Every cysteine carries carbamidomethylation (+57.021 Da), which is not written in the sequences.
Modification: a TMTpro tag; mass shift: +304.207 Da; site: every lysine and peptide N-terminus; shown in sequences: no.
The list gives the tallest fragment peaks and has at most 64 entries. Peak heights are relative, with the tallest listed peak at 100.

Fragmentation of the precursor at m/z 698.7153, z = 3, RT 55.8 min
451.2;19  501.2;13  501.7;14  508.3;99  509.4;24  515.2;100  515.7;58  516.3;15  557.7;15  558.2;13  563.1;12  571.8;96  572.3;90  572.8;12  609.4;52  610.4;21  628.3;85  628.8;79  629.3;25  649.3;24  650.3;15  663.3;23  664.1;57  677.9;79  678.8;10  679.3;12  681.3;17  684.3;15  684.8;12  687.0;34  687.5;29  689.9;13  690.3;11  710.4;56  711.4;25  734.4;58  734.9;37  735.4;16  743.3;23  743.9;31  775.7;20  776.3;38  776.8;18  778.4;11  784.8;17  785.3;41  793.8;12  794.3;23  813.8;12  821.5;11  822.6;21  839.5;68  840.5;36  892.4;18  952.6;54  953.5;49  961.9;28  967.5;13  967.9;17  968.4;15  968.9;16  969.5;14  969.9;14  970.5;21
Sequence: TQDENHLLETTGK
Confidence: 99%
Modifications: only the fixed ones
Elemental formula: C77[13C]14H150N20[15N]4O31
Calculated mass: 2093.1250 Da
Stretches of unproven order: T1-D3
Fragment matches:
- y1+, 451.2
- y2+, 508.3
- y2+ M+1, 509.4
- b6++, 515.2
- b7++, 571.8
- y3+, 609.4
- y3+ M+1, 610.4
- b8++, 628.3
- b3+, 649.3
- y4+, 710.4
- y4+ M+1, 711.4
- b10++, 743.9
- b4+, 778.4
- b11++, 793.8
- y5-H2O+, 821.5
- b12++, 822.6
- y5+, 839.5
- y5+ M+1, 840.5
- b5+, 892.4
- y6+, 952.6

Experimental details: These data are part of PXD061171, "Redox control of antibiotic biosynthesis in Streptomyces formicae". Source organism: Streptomyces formicae. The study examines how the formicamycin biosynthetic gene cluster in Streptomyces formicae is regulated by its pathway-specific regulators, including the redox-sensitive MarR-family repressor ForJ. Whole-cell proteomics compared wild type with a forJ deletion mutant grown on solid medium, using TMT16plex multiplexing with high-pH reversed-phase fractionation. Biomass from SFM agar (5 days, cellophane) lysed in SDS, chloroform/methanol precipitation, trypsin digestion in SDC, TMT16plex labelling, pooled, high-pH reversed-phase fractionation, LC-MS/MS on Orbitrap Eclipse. Experimental condition: material: whole-cell biomass; medium: SFM agar; time: 5 days growth. The proteins were cleaved with trypsin. Recorded with CID fragmentation (instrument: Orbitrap Eclipse). Fragments were measured at unit resolution, so match them within 0.5 m/z.